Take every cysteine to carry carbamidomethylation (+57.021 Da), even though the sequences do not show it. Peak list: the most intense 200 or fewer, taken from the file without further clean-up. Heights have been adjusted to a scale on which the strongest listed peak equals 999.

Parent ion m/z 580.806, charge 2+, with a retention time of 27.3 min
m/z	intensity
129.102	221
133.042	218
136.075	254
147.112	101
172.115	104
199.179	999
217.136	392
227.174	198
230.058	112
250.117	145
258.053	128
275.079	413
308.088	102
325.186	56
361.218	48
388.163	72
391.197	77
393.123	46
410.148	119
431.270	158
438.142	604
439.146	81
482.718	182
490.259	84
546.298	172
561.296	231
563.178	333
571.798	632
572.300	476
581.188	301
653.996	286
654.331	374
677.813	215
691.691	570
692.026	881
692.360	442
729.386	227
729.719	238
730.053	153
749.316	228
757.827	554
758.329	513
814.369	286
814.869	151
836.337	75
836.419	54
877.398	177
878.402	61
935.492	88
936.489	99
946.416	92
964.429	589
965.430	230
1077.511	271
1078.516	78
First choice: QPVQFAESVR 0.90
Matched intensity: 13%
Protein match: Polyketide synthase (pks, Q3L885)
Location: 2346-2355
Organism: Mycolicibacterium smegmatis
Order not shown by the fragments: Q1-P2, Q4-F5, S8-R10
Peak identities: 361.218 (y3 +SVR) | 490.259 (y4 +E) | 561.296 (y5 +A) | 836.419 (y7 +QF) | 935.492 (y8 +V) | 325.186 (b3 +QPV) | 571.798 (precursor-18^2+) | 572.300 (precursor-18^2+ iso1) | 936.489 (y8 iso1)
Probably mixed in: ILCNYLSTDDDRQK, 3+, precursor 580.95. Ions: 147.112 (y1) | 227.174 (b2) | 431.270 (y3) | 546.298 (y4) | 877.398 (y7) | 964.429 (y8) | 1077.511 (y9)

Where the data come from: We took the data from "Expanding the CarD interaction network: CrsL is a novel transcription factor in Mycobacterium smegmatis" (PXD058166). Material from Mycolicibacterium smegmatis was analysed. Conditions of this sample: material: cells; genotype: CarD-FLAG; treatment: anhydrotetracycline induction; dose: 1 ng/mL anhydrotetracycline; time: stationary phase (24 h); medium: Middlebrook 7H9 with 0.2% glycerol and 0.05% Tween 80; extract: anti-FLAG immunoprecipitation eluate. Proteolysis: trypsin. Instrument: Orbitrap Fusion Lumos (fragmentation by HCD).